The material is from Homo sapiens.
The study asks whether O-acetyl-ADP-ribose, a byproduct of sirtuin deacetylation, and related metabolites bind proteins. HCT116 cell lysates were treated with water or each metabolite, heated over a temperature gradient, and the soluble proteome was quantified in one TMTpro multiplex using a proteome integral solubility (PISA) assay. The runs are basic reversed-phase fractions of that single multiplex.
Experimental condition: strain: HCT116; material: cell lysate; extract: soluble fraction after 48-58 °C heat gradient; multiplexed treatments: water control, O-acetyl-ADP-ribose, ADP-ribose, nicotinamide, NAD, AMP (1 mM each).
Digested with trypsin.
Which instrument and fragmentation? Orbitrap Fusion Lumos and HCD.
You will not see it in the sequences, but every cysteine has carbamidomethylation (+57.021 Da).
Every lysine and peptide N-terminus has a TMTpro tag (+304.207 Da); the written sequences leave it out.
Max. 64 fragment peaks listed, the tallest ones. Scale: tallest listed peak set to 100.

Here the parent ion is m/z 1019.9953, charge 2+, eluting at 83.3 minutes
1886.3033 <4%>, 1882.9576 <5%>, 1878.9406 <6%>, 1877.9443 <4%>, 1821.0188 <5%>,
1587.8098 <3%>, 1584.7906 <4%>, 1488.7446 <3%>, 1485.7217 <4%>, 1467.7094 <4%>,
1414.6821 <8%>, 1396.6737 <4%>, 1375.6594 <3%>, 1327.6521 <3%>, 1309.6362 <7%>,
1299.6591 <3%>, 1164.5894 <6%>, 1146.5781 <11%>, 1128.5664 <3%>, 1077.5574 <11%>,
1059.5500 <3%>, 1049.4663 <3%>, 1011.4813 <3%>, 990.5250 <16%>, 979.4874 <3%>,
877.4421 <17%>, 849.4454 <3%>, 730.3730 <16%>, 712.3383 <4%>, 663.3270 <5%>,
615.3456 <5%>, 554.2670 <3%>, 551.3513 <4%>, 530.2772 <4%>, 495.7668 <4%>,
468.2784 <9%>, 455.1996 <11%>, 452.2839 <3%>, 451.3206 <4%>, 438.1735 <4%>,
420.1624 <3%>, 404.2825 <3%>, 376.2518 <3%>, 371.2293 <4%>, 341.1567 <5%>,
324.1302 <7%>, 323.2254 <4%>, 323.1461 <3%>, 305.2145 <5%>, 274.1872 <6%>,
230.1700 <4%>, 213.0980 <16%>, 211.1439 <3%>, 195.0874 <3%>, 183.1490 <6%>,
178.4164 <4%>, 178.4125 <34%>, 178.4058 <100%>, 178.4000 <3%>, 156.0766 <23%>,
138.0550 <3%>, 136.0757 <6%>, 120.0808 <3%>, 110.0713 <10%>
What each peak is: Imm-H at 110.07; Imm-F at 120.08; Imm-Y at 136.08; y1+ at 156.08; y2-H2O+ at 195.09; y2+ at 213.10; intact tag at 305.21; y3-H2O+ at 323.15; y3-NH3+ at 324.13; y3+ at 341.16; y4-NH3+ at 438.17; y4+ at 455.20; b1+ at 468.28; y5+ at 554.27; b2+ at 615.35; y7+ at 712.34; b3+ at 730.37; a4+ at 849.45; b4+ at 877.44; b5+ at 990.53; p-NH3++ at 1011.48; y10+ at 1049.47; b6-H2O+ at 1059.55; b6+ at 1077.56; b7-H2O+ at 1146.58; b7+ at 1164.59; a8+ at 1299.66; b8+ at 1327.65; b9-H2O+ at 1396.67; b9+ at 1414.68; b10-H2O+ at 1467.71; b10+ at 1485.72; b11+ at 1584.79
Ranked matches:
1. YFDFLSSYSAVNQGH [99%]
Monoisotopic mass: 2037.9757 Da; Intensity explained: 48%; Backbone bonds with an ion: 14 of 14; Observed mass: 2037.976 Da; Stretches of unproven order: none